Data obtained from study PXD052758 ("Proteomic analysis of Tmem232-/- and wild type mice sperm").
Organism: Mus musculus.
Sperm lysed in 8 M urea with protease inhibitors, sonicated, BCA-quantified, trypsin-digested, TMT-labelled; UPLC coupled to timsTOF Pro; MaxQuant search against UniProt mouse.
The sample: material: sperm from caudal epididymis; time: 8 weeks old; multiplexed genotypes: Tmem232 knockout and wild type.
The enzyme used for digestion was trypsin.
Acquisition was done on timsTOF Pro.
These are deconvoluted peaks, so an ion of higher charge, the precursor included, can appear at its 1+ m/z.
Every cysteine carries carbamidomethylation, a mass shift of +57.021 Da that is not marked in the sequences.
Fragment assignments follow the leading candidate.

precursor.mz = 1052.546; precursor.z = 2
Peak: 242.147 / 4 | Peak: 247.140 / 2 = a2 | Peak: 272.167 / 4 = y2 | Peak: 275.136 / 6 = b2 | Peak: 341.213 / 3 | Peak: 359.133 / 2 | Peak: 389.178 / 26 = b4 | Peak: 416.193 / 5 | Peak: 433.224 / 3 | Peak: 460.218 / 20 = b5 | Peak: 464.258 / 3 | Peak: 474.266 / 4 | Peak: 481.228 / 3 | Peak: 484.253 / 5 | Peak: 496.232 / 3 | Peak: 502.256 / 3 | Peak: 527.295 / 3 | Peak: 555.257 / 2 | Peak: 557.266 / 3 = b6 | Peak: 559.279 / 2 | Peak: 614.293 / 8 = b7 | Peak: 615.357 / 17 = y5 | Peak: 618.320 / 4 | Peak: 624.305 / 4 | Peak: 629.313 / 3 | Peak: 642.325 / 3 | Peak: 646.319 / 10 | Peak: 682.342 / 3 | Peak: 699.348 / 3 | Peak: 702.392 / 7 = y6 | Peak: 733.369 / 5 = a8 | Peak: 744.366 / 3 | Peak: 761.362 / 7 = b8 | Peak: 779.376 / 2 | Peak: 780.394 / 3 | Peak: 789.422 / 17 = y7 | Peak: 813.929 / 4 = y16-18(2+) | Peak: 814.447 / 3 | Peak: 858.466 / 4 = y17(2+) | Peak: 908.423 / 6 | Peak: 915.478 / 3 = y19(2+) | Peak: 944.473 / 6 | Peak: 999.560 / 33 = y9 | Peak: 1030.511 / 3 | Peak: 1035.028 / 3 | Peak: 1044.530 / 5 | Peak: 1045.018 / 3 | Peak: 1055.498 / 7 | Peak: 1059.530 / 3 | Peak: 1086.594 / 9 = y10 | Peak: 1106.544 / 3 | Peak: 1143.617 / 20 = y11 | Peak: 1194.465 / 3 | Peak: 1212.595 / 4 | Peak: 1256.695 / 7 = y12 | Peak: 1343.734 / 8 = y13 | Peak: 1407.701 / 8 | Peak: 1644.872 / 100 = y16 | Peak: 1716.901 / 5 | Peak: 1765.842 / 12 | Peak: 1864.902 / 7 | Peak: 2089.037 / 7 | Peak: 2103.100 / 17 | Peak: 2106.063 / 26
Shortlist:
  [+26.0157]-TFGGAPGFSLGSPLSSPVFPR, 90%
PTMs: an acetaldehyde adduct on the N-terminus
Intensity explained: 59%
Species: Mus musculus
Observed mass: 2103.077 Da
Order not shown by the fragments: T1-F2, P13-L14, P17-F19, P20-R21